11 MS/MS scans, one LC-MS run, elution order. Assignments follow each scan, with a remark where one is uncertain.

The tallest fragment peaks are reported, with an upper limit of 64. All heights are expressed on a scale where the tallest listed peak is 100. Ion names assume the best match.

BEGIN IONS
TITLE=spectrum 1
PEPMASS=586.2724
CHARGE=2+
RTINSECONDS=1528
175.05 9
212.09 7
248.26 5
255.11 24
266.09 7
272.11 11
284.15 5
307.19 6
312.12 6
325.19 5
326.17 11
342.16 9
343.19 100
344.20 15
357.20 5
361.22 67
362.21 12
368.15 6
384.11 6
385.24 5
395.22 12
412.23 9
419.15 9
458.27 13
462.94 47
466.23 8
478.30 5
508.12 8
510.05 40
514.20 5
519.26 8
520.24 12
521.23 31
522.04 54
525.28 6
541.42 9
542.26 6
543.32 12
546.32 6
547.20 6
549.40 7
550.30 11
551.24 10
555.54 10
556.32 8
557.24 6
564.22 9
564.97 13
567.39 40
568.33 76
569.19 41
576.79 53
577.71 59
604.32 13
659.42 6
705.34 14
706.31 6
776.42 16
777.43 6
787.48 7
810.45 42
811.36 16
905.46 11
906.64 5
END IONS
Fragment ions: 343.19: y2-H2O; 361.22: y2; 522.04: y9^2; 576.79: precursor-H2O^2; 810.45: b9; 567.39: b6; 811.36: b9+i; 776.42: y7; 705.34: y6; 458.27: y3-H2O; 604.32: y5; 362.21: y2+i; 395.22: b4; 905.46: y8; 175.05: y1; 466.23: b5; 549.40: b6-H2O; 266.09: b3; 777.43: y7+i; 547.20: y4; 706.31: y6+i; 248.26: b3-H2O; 906.64: y8+i
Proposed peptides:
1. GAHEATGADWR isolated at M+1 (0.99)
Modifications: none
Explained intensity: 47%
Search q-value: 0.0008
Order not shown by the fragments: G1-A2, A8-D9

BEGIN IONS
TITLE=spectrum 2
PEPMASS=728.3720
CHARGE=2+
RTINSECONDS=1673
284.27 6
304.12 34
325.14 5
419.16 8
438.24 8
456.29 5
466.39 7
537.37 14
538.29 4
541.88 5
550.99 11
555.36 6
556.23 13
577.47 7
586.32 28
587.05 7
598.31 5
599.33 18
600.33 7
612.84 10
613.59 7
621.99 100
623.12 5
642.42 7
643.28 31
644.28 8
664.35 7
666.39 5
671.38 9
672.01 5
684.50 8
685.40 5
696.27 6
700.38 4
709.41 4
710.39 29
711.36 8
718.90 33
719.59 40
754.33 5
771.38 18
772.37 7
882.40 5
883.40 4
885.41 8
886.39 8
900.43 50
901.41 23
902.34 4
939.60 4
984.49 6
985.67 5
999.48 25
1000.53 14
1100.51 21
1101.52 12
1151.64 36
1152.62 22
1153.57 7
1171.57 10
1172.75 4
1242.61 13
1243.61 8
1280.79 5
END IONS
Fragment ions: 621.99: y11^2; 900.43: y7; 1151.64: b11; 304.12: y2; 718.90: precursor-H2O^2; 643.28: y5; 586.32: y10^2; 999.48: y8; 901.41: y7+i; 1152.62: b11+i; 1100.51: y9; 771.38: y6; 1000.53: y8+i; 537.37: b6-H2O; 556.23: y4; 1242.61: y11; 1101.52: y9+i; 550.99: y9^2; 612.84: y11-H2O^2; 1171.57: y10; 671.38: y12^2; 438.24: b5-H2O; 684.50: b7; 1243.61: y11+i; 644.28: y5+i; 419.16: y3; 772.37: y6+i; 555.36: b6; 284.27: b3; 456.29: b5; 666.39: b7-H2O; 754.33: y6-NH3; 1172.75: y10+i
Proposed peptides:
1. IVAATVEQSHDER isolated at M+1 (0.99)
Modifications: none
Explained intensity: 71%
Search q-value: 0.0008
Order not shown by the fragments: E12-R13

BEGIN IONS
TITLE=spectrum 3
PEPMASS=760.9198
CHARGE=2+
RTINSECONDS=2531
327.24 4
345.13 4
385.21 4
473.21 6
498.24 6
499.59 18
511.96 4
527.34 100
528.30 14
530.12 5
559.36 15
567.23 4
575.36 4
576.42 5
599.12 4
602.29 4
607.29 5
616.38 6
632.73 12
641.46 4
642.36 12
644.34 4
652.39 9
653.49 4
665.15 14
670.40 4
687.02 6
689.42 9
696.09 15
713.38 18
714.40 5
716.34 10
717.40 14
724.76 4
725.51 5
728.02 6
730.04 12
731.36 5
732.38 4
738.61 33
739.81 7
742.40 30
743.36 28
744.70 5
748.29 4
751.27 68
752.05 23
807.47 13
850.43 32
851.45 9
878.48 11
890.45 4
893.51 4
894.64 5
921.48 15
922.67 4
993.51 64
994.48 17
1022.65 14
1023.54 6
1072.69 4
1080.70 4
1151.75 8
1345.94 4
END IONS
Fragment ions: 527.34: y5; 751.27: precursor-H2O^2; 993.51: b10; 850.43: y8; 713.38: y7; 994.48: b10+i; 921.48: y9; 528.30: y5+i; 1022.65: y10; 807.47: b8; 632.73: y12^2; 642.36: y6; 878.48: b9; 689.42: y13^2; 851.45: y8+i; 652.39: b7-H2O; 1151.75: y11; 1023.54: y10+i; 498.24: b5; 576.42: y11^2; 714.40: y7+i; 511.96: y10^2; 653.49: b7-H2O+i; 670.40: b7; 922.67: y9+i; 1072.69: b11-H2O
Proposed peptides:
1. AALLETAHADPAALR isolated at M+1 (0.99)
Modifications: none
Explained intensity: 58%
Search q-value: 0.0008
Order not shown by the fragments: P11-R15

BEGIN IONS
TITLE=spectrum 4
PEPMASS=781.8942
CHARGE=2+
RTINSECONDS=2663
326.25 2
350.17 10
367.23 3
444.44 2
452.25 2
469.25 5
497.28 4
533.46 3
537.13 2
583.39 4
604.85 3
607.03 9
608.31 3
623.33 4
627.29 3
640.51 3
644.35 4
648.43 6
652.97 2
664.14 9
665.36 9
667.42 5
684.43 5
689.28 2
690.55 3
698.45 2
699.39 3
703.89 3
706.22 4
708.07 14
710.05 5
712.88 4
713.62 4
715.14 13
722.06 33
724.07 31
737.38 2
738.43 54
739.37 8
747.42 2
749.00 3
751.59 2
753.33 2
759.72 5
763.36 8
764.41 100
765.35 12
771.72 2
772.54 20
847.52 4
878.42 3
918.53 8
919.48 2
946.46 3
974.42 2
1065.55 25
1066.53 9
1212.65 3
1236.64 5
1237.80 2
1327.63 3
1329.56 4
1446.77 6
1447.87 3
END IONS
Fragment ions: 724.07: b13^2; 772.54: precursor-H2O^2; 918.53: y8; 1446.77: b13; 1236.64: b11; 684.43: y6; 644.35: b6; 583.39: y5; 847.52: y7; 1327.63: y12-H2O; 627.29: b6-NH3; 1447.87: b13+i; 878.42: b8; 919.48: y8+i; 1237.80: b11+i; 326.25: y3
Proposed peptides:
1. SEEANIAYTKEPLP isolated at M+1 (0.99)
Modifications: none
Explained intensity: 20%
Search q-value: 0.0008
Order not shown by the fragments: S1-I6, K10-E11, P12-L13

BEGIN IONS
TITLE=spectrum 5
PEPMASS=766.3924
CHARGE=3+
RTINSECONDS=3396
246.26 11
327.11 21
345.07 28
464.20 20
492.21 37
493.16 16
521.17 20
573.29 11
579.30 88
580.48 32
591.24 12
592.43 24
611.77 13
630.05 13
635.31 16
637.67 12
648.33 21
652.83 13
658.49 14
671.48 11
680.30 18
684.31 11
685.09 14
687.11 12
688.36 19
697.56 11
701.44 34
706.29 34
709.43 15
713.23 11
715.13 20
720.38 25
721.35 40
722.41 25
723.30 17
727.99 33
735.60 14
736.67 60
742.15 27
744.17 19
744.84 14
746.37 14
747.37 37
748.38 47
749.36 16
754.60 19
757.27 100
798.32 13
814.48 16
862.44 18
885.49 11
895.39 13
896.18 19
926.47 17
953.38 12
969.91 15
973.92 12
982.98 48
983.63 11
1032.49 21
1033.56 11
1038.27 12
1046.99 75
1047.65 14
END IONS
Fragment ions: 1046.99: b19^2; 982.98: b18^2; 721.35: b6-NH3; 706.29: b13^2; 701.44: y6; 742.15: b14^2; 720.38: b6-H2O; 862.44: b16^2; 926.47: b17^2; 814.48: y7; 798.32: b15^2; 591.24: b5-H2O; 573.29: y5; 885.49: y8
Proposed peptides:
1. AAFYREDDTTGLAALQQLQGK isolated at M+1 (0.90)
Modifications: none
Explained intensity: 26%
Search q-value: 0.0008
Order not shown by the fragments: A1-A13, G20-K21

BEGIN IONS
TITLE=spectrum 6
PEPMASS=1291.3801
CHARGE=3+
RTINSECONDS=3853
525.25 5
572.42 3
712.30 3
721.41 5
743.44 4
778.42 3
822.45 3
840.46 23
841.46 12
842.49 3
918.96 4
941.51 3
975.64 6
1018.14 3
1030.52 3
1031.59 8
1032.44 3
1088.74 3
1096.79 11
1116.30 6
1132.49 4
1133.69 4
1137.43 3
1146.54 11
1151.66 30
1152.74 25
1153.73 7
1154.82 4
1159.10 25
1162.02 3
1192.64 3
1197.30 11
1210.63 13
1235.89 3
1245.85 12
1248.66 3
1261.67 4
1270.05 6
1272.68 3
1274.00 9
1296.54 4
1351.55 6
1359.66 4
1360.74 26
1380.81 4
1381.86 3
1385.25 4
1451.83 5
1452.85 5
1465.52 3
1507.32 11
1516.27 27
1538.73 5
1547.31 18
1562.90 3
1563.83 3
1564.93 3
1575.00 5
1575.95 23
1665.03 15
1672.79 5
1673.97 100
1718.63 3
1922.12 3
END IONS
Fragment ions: 1151.66: y11; 1152.74: y11+i; 1159.10: y21-NH3^2 or y21-H2O^2; 840.46: y8; 841.46: y8+i; 1575.00: y29^2; 525.25: b5; 1452.85: y14+i; 1451.83: y14; 721.41: b7; 1380.81: y13; 1359.66: b25^2; 743.44: y7; 1381.86: y13+i; 1562.90: y15-NH3; 941.51: y9; 822.45: y8-H2O; 778.42: b8
Proposed peptides:
1. APIDKPVGPVQTQFGYHIIEVQATKPLTPPPLSAMK isolated at M+3 (0.75)
2. APIDKPVGPVQTQFGYHIIEVQ(deam)ATKPLTPPPLSAMK isolated at M+2 (0.10)

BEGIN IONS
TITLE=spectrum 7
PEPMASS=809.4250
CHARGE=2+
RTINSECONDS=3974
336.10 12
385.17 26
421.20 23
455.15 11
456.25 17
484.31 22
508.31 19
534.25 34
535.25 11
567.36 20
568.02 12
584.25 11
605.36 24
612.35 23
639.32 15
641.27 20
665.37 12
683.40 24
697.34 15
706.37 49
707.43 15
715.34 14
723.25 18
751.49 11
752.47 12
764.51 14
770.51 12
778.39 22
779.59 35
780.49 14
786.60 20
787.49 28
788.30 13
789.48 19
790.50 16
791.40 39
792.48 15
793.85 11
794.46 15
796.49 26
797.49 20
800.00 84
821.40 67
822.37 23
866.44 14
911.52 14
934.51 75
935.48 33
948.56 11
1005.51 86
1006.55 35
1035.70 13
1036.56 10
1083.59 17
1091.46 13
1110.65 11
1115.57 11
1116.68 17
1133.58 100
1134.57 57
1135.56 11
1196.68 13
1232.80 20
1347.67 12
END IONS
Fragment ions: 1133.58: y10; 1005.51: y9; 800.00: precursor-H2O^2; 934.51: y8; 821.40: y7; 1134.57: y10+i; 706.37: y6; 1006.55: y9+i; 534.25: y4; 935.48: y8+i; 796.49: b8; 385.17: b4; 683.40: b7; 605.36: y5; 822.37: y7+i; 612.35: b6; 421.20: y3; 778.39: b8-H2O; 484.31: b5; 567.36: y10^2; 1083.59: b11; 456.25: a5; 707.43: y6+i; 911.52: b9; 1196.68: b12; 752.47: y14^2; 665.37: b7-H2O; 1347.67: y12; 535.25: y4+i; 1115.57: y10-H2O
Proposed peptides:
1. LGVDVQALDTALMDR isolated at M+1 (0.99)
Modifications: none
Explained intensity: 64%
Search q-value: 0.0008
Order not shown by the fragments: G2-V3, M13-R15

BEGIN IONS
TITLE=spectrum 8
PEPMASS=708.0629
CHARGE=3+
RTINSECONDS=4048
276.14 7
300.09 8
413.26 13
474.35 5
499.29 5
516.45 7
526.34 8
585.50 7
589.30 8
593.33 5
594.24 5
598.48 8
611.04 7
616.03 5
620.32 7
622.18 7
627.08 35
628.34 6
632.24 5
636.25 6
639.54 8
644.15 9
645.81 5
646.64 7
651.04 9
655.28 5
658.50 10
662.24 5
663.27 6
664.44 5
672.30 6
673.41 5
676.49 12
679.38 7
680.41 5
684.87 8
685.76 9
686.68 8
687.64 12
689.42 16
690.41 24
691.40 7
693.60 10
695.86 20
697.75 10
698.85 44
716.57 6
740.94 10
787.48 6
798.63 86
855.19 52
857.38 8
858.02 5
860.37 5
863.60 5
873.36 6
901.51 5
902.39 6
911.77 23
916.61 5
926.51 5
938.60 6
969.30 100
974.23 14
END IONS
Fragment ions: 969.30: y18^2; 798.63: y15^2; 855.19: y16^2; 698.85: b14^2; 627.08: y12^2; 911.77: y17^2; 974.23: b19^2; 413.26: b4; 676.49: y13^2; 740.94: y14^2; 526.34: b5; 598.48: y11^2; 300.09: b3; 926.51: b9
Proposed peptides:
1. AIDLIDEVGAAQSLLPPSRR isolated at M+1 (0.90)
Modifications: none
Explained intensity: 53%
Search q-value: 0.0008
Order not shown by the fragments: A1-I2, A10-L14, L15-R19

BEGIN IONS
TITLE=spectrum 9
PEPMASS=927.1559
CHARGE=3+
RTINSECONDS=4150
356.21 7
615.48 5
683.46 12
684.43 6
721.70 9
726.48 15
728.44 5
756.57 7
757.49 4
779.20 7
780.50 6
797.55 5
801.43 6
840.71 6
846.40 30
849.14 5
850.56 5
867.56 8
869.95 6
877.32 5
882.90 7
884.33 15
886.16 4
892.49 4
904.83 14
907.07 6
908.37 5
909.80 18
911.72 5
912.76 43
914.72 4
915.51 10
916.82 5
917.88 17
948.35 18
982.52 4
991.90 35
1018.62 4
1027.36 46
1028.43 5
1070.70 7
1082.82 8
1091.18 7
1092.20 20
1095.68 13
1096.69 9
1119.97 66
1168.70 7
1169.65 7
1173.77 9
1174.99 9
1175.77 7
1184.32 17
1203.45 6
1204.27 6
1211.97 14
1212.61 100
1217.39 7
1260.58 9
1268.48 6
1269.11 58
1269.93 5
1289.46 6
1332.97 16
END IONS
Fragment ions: 1212.61: y23^2; 1119.97: y21^2; 1269.11: y24^2; 1027.36: y19^2; 912.76: y16^2; 991.90: y18^2; 846.40: y24^3; 948.35: y17^2; 1184.32: y22^2; 1332.97: y25^2; 884.33: b9 or y15^2; 726.48: b7; 721.70: y12^2; 1174.99: y22-H2O^2; 1260.58: y24-NH3^2 or y24-H2O^2; 1082.82: b21^2 or y20-H2O^2; 356.21: b3
Proposed peptides:
1. NQIGQGQASAGPLDEERDALIN(deam)LLQK (0.65)
2. NQIGQGQASAGPLDEERDALINLLQ(deam)K (0.10)
3. NQIGQGQASAGPLDEERDALINLLQK isolated at M+1 (0.10)

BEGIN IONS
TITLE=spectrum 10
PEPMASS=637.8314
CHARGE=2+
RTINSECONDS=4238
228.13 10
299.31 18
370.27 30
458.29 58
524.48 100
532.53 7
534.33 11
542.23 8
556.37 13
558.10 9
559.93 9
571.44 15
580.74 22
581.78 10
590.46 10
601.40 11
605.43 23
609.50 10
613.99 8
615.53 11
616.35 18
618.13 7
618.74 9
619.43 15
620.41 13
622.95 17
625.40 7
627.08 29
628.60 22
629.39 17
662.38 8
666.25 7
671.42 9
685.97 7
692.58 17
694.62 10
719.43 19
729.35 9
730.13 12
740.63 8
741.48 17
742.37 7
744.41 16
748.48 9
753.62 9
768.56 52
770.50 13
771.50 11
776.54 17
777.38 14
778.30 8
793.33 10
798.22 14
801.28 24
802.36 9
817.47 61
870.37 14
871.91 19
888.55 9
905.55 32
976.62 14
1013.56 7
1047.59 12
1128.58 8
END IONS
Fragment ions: 524.48: y9^2; 817.47: b7; 458.29: y4; 905.55: y7; 370.27: b4; 605.43: y5; 719.43: y6; 299.31: b3; 976.62: y8; 556.37: b5; 1047.59: y9; 228.13: b2; 559.93: y10^2; 888.55: y7-NH3; 1128.58: b10; 1013.56: b9
Proposed peptides:
1. (carb)-LAAAWNFPVDK (0.90)
Modifications: carbamylation on the N-terminus
Explained intensity: 40%
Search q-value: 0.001
Order not shown by the fragments: P8-V9

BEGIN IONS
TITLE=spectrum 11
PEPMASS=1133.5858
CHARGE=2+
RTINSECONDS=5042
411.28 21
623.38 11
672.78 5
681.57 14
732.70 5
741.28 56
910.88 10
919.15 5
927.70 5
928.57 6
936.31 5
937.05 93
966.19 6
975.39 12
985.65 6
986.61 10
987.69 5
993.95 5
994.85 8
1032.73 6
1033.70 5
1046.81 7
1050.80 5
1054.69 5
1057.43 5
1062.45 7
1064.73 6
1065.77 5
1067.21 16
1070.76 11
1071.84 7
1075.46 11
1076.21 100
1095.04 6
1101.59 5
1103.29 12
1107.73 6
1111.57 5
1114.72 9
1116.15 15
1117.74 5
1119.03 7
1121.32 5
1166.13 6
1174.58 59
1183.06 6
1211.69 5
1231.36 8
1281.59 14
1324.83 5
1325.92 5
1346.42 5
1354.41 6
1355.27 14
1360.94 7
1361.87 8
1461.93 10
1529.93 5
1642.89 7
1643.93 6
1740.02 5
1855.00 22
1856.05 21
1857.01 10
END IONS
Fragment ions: 741.28: y12^2; 1855.00: b15; 1856.05: b15+i; 411.28: y3; 1075.46: y17^2; 623.38: y5; 1642.89: b13; 1643.93: b13+i; 1064.73: y9; 1529.93: b12; 1054.69: b8; 1324.83: y11; 1325.92: y11+i; 1740.02: b14; 1065.77: y9+i; 1211.69: y10
Proposed peptides:
1. DYDYLDRLFSQIIPDVHR isolated at M+1 (0.90)
Modifications: none
Explained intensity: 25%
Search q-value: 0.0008
Order not shown by the fragments: Y2-D6, S10-I12, V16-R18

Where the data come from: Sample species: Acidithiobacillus caldus. Sample conditions: strain: DSM 8584; genome: GCF_000175575.2; setting: axenic continuous culture, 38 °C; medium: Mackintosh basal salt medium with 5 mM potassium tetrathionate, pH 2.0. Digestion protease: trypsin. Spectra from LTQ Orbitrap Elite, fragmentation method CID. Fragment m/z values are accurate only to about 0.5.